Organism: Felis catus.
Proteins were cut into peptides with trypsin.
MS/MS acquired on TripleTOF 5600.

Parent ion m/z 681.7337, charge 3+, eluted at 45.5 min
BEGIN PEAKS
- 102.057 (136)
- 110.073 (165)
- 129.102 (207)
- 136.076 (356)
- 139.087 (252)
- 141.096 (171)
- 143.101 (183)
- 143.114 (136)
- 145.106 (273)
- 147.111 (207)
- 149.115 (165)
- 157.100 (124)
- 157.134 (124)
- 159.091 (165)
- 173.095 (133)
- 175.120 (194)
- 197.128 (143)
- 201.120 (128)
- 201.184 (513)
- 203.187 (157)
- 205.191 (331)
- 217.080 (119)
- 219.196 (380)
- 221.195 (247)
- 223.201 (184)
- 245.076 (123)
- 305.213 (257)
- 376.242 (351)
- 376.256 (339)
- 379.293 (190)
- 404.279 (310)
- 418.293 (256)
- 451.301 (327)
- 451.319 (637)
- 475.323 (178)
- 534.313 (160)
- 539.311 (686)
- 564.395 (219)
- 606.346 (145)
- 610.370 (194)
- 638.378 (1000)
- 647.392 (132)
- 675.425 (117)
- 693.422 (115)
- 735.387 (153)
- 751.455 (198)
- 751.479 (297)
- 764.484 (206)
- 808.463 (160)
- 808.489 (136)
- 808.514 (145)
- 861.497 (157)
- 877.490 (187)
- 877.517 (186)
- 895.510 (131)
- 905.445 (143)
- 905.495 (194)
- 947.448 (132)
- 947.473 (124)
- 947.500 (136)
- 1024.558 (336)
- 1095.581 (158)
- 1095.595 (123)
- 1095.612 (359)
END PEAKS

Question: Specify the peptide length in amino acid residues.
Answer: Number of residues: 14.

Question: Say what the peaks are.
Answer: y1 = 451.319 | y2 = 564.395 | y4 = 764.484 | b1 = 376.256 | b2 = 539.311 | b3 = 638.378 | b4 = 751.455 | b5 = 808.489 | b6 = 895.510 | b7 = 1024.558 | b8 = 1095.595 | y3-H2O = 675.425 | b6-H2O = 877.517 | immonium Y = 136.076 | intact tag = 305.213

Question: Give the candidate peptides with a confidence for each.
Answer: {"[iTRAQ8plex]-AYVLGSEALAAELK[iTRAQ8plex]": "99%"}

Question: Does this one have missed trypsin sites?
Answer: Zero missed sites.